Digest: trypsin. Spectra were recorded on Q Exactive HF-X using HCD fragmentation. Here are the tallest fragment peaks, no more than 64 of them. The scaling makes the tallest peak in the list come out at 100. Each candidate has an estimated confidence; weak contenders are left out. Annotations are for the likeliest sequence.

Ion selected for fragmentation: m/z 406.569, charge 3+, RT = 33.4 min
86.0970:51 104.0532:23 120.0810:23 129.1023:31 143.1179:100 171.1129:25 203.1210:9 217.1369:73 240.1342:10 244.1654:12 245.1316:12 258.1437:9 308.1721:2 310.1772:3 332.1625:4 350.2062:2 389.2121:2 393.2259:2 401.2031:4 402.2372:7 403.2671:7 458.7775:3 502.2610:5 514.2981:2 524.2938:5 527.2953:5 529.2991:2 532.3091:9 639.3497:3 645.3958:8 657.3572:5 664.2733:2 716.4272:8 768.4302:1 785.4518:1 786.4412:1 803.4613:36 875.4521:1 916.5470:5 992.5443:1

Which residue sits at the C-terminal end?
It is lysine (K).

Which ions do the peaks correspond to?
y3 +KQK (403.2671), y4 +E (532.3091), y5 +I (645.3958), y6 +A (716.4272), y7 +S (803.4613), y7++ (402.2372), y8 +I (916.5470), y8++ (458.7775), y9++ +M (524.2938), b2 +AV (171.1129), y1-H2O (129.1023), y2-NH3 (258.1437), y4-H2O (514.2981), y6-NH3++ (350.2062), y7-H2O (785.4518), y7-NH3 (786.4412), y7-H2O++ (393.2259), b10-H2O++ (527.2953), a2 (143.1179), internal-MI-CO (217.1369), internal-MI (245.1316), internal-MIS (332.1625), internal-SAIE (401.2031), Imm-L/I (86.0970), Imm-M (104.0532)

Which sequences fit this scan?
AVMISAIEKQK
Reliability: 0.99